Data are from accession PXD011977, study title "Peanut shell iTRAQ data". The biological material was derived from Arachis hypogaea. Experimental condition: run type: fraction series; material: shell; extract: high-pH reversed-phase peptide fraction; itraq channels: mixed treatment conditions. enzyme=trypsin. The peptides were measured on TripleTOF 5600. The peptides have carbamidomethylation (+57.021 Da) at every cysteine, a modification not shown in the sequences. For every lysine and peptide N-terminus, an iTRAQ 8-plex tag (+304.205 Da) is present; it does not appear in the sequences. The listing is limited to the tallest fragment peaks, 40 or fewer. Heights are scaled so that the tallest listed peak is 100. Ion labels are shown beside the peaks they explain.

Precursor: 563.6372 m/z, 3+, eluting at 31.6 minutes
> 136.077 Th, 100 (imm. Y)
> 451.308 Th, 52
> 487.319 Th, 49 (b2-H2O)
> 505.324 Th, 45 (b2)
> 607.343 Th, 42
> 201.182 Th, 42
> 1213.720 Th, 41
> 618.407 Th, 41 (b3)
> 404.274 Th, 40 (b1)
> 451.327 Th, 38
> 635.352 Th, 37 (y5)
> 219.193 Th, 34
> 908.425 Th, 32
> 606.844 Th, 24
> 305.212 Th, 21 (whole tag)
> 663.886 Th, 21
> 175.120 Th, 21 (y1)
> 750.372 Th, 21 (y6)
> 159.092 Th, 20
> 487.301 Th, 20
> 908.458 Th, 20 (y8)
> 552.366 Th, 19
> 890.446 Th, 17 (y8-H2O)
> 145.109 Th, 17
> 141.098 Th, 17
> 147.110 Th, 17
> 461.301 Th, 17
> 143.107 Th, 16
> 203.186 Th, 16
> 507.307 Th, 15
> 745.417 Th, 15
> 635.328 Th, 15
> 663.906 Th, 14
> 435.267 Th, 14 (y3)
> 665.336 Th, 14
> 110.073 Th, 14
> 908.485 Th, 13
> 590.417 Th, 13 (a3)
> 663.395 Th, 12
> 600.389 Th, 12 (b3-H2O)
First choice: VTLYGTDAEIFR
Confidence in the match: 99%
PTMs: only the fixed ones | Formula: C70[13C]7H121N18[15N]O23 | Error: -11.2 ppm | Matched intensity: 43% | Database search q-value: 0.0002 | Order taken from the database: G5-T6, A8-E9, I10-F11